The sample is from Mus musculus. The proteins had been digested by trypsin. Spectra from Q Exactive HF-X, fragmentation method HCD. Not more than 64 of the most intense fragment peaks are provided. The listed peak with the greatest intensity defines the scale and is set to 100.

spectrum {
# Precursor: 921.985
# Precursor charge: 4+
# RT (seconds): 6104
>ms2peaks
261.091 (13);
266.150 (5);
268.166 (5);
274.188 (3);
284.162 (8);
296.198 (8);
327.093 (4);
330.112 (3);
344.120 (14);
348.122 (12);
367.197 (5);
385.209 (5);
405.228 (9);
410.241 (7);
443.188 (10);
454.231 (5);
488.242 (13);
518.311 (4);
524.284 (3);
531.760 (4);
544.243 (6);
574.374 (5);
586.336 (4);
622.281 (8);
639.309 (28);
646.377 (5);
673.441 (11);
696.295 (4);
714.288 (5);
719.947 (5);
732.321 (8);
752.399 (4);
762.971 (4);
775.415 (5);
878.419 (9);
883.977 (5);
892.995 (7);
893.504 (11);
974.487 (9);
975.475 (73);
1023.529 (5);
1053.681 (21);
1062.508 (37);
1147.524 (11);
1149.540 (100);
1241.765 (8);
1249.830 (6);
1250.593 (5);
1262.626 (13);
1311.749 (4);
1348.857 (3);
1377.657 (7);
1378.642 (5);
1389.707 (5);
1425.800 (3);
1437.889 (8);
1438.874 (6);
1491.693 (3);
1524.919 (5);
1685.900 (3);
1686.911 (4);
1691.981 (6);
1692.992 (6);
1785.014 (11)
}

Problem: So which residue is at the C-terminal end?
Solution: Arginine, i.e. R.

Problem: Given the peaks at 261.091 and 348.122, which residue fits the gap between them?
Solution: The interval measures 87.031 and matches serine (S), residue mass 87.032.

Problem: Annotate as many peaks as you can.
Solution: y2 +VR = 274.188, y3 +M = 405.228, y4 +I = 518.311, y5 +Q = 646.377, y6 +E = 775.415, y7 +C = 878.419, y8 +P = 975.475, y8(2+) = 488.242, y9 +S = 1062.508, y9(2+) = 531.760, y10 +S = 1149.540, y11 +I = 1262.626, y12 +D = 1377.657, y13 +N = 1491.693, b2 +ME = 261.091, b3 +S = 348.122, b5 +PV = 544.243, b7 +ST = 732.321, b17 = 1785.014, b17(2+) = 892.995, b3-H2O = 330.112, internal-SPV-H2O = 266.150, internal-PAV = 268.166, internal-SPV = 284.162, internal-VPV = 296.198, internal-NND = 344.120, internal-PVST = 385.209, internal-PVVN = 410.241, internal-VNND = 443.188, internal-PVVNN = 524.284, internal-PLHLL = 574.374, internal-PVVNND = 639.309, internal-PLHLLV = 673.441, b17(2+) iso1 = 893.504

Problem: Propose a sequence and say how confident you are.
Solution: MESPVSTPAVLPLHLLVPVVNNDISSPCEQIMVR
Chance of being right: 0.99

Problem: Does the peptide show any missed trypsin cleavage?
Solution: No, none.

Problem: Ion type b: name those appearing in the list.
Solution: b2, b3, b5, b7 and b17.